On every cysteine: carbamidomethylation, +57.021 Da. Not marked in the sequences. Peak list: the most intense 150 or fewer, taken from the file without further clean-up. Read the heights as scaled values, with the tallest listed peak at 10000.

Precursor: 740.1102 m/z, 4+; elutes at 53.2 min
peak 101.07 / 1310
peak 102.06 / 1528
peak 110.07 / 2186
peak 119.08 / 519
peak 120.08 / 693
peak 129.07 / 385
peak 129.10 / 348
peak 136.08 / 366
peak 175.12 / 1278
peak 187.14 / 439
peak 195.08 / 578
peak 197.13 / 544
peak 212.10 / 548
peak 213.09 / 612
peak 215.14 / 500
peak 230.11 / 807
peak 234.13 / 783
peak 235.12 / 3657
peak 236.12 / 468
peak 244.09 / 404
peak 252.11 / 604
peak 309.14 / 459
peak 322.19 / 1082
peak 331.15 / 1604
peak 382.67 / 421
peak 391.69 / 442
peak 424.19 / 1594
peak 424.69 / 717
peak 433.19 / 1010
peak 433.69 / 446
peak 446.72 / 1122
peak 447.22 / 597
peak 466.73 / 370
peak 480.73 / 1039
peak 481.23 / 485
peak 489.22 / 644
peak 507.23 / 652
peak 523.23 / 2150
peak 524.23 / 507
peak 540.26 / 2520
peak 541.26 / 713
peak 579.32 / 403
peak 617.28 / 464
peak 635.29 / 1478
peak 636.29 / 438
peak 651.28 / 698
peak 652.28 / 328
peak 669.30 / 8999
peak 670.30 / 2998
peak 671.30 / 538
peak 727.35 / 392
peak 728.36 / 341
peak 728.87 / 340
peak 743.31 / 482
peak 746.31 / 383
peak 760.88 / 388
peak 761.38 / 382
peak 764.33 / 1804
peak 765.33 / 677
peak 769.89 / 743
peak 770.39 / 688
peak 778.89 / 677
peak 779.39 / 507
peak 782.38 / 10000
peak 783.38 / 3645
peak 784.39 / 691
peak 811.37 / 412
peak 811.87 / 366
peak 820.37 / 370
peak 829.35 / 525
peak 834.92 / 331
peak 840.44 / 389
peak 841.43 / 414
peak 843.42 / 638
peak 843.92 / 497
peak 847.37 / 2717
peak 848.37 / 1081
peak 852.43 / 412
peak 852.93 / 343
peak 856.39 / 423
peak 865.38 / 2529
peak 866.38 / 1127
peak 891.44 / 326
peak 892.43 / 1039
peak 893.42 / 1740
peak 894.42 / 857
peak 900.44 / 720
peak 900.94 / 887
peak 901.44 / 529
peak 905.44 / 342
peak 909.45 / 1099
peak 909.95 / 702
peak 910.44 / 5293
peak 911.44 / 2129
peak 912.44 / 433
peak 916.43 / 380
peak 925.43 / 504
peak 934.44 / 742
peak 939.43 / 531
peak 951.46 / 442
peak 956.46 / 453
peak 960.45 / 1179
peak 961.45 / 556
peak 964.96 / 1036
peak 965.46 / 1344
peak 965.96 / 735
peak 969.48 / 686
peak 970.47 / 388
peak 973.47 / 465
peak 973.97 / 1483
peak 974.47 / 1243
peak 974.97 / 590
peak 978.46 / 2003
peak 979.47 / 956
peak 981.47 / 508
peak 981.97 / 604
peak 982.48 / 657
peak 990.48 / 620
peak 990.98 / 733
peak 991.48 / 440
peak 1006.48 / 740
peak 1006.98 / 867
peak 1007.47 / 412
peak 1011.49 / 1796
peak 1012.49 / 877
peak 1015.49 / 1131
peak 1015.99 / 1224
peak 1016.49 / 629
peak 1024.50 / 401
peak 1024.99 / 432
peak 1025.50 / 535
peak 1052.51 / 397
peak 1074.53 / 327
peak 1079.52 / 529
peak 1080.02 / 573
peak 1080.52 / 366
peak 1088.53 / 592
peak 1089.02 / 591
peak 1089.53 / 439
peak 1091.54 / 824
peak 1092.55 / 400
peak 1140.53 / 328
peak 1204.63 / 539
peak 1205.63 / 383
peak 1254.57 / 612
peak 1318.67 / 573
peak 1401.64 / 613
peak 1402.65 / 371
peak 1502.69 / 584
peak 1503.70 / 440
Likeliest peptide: HPNGTQETILLNHTFNETQIEW[Dioxidation]FR (confidence 0.90)
Calculated monoisotopic mass: 2956.4104 Da
Mass error: +0.4 ppm
Intensity explained: 87%
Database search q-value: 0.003
From protein: Aconitate hydratase, mitochondrial (ACO2, Q99798)
Position in protein: 744-767
Taxon: Homo sapiens
Observed mass: 2956.412 Da
Peaks accounted for: {"101.07": "imm Q", "102.06": "imm E", "110.07": "imm H", "120.08": "imm F", "175.12": "y1+", "187.14": "TI-CO internal", "197.13": "TI-H2O internal", "212.10": "PN internal", "215.14": "TI internal", "230.11": "TQ internal", "235.12": "b2+", "236.12": "b2+ iso1", "244.09": "NE internal", "252.11": "NH internal", "309.14": "b6-H2O++", "322.19": "y2+", "331.15": "b3-H2O+", "382.67": "b7++", "391.69": "y5++", "424.19": "b8-H2O++", "424.69": "b8-H2O++ iso1", "433.19": "b8++", "433.69": "b8++ iso1", "446.72": "y6-H2O++", "447.22": "y6-H2O++ iso1", "480.73": "b9-H2O++", "481.23": "b9-H2O++ iso1", "489.22": "b5-H2O+", "507.23": "b5+", "523.23": "y3-NH3+", "524.23": "y3-NH3+ iso1", "540.26": "y3+", "541.26": "y3+ iso1", "617.28": "b6-H2O+", "635.29": "b6+", "636.29": "b6+ iso1", "651.28": "y4-H2O+", "669.30": "y4+", "670.30": "y4+ iso1", "671.30": "y4+ iso2", "728.36": "b13++", "728.87": "b13++ iso1", "764.33": "b7+", "765.33": "b7+ iso1", "769.89": "b14-H2O++", "770.39": "b14-H2O++ iso1", "778.89": "b14++", "779.39": "b14++ iso1", "782.38": "y5+", "783.38": "y5+ iso1", "784.39": "y5+ iso2", "811.37": "y12-H2O++", "811.87": "y12-H2O++ iso1", "843.42": "b15-H2O++", "843.92": "b15-H2O++ iso1", "847.37": "b8-H2O+", "848.37": "b8-H2O+ iso1", "852.43": "b15++", "852.93": "b15++ iso1", "865.38": "b8+", "866.38": "b8+ iso1", "892.43": "y6-H2O+", "893.42": "y6-NH3+", "894.42": "y6-NH3+ iso1", "900.44": "b16-H2O++", "900.94": "b16-H2O++ iso1", "909.45": "b16++", "909.95": "b16++ iso1", "910.44": "y6+", "911.44": "y6+ iso1", "912.44": "y6+ iso2", "925.43": "y14-NH3++", "960.45": "b9-H2O+", "961.45": "b9-H2O+ iso1", "964.96": "b17-H2O++", "965.46": "b17-NH3++", "965.96": "b17-NH3++ iso1", "973.97": "b17++", "974.47": "b17++ iso1", "974.97": "b17++ iso2", "978.46": "b9+", "979.47": "b9+ iso1", "981.47": "y15-H2O++", "981.97": "y15-H2O++ iso1", "982.48": "y15-H2O++ iso2", "990.48": "y15++", "990.98": "y15++ iso1", "991.48": "y15++ iso2", "1011.49": "y7+", "1012.49": "y7+ iso1", "1015.49": "b18-H2O++", "1015.99": "b18-H2O++ iso1", "1016.49": "b18-H2O++ iso2", "1079.52": "b19-H2O++", "1080.02": "b19-H2O++ iso1", "1080.52": "b19-H2O++ iso2", "1088.53": "b19++", "1089.02": "b19++ iso1", "1089.53": "b19++ iso2", "1091.54": "b10+", "1092.55": "b10+ iso1", "1140.53": "y8+", "1204.63": "b11+", "1205.63": "b11+ iso1", "1254.57": "y9+", "1318.67": "b12+", "1401.64": "y10+", "1402.65": "y10+ iso1", "1502.69": "y11+", "1503.70": "y11+ iso1"}

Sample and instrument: Sampled organism(s): Homo sapiens. Recorded for this sample: material: right atrium biopsy; clinical group: mitral valve regurgitation; fraction: 4. Proteins were proteolysed with trypsin. The measurements used Q Exactive as the mass spectrometer and HCD for fragmentation.